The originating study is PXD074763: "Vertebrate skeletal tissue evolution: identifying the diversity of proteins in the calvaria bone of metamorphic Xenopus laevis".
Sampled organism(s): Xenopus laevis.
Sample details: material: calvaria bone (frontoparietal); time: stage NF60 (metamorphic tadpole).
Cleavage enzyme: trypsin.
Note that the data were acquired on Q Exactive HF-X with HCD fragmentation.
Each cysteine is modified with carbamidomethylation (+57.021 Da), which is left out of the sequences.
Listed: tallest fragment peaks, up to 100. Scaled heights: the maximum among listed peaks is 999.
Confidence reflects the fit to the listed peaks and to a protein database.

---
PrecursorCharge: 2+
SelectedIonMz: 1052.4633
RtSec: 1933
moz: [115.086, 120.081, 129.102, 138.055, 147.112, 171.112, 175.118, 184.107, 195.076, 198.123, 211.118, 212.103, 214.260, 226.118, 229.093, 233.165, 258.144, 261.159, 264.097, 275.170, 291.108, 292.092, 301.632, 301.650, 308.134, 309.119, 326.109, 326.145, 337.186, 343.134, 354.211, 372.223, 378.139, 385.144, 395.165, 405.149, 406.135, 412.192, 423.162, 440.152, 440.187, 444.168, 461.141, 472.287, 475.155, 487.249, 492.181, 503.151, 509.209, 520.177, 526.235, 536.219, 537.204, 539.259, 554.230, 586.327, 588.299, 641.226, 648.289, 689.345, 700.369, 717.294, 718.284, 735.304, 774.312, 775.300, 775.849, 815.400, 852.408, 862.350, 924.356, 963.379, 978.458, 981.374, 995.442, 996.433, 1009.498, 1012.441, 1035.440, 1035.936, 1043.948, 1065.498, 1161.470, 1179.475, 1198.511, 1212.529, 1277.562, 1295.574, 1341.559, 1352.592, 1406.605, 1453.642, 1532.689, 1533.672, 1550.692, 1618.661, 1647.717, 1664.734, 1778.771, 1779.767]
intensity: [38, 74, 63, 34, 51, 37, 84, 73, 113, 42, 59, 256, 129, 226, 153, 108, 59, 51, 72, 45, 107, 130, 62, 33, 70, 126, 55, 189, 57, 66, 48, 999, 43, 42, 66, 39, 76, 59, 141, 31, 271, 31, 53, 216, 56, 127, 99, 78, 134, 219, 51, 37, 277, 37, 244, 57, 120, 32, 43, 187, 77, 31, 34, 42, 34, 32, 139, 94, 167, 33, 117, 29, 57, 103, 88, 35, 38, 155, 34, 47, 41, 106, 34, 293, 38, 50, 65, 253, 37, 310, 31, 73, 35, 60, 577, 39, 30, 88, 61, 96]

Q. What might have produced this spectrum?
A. NPNNNPTGPWCYTTDPQK
Confidence: confident

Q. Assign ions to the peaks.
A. y3 at 372.223 | y13 at 1550.692 | y11 at 1352.592 | b5-NH3 at 537.204 | b4 at 440.187 | b2 at 212.103 | y10 at 1295.574 | b5 at 554.230 | int. PQ at 226.118 | b3 at 326.145 | y6 at 689.345 | y7 at 852.408 | y8 at 1012.441 | int. NN at 229.093 | b4-NH3 at 423.162 | y13^2 at 775.849 | y4 at 487.249 | b3-NH3 at 309.119 | y5 at 588.299 | b2-NH3 at 195.076 | y15 iso1 at 1779.767 | y17^2 at 995.442 | y14 at 1664.734 | y12 at 1453.642 | a2 at 184.107 | b3-H2O at 308.134 | int. NNN at 343.134 | y10-H2O at 1277.562 | y1-H2O at 129.102 | y15 at 1778.771 | y13-NH3 at 1533.672 | y2-NH3 at 258.144 | a4 at 412.192 | a5 at 526.235 | y1 at 147.112 | y3-H2O at 354.211 | y2 at 275.170 | y10^2 at 648.289 | int. PQ-CO at 198.123 | b7-NH3 at 735.304 | precursor-NH3^2 at 1043.948 | y9 at 1198.511 | int. PTGPW at 539.259 | b5-H2O at 536.219 | y13-H2O at 1532.689 | int. PWC at 444.168 | y14-NH3 at 1647.717

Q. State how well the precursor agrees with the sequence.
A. The calculated m/z comes out at 1052.4631, for an error of +0.2 ppm.

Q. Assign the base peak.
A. m/z 372.223 represents y3, namely the last 3 residues (PQK), charge 1+.

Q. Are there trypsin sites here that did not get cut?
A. Zero.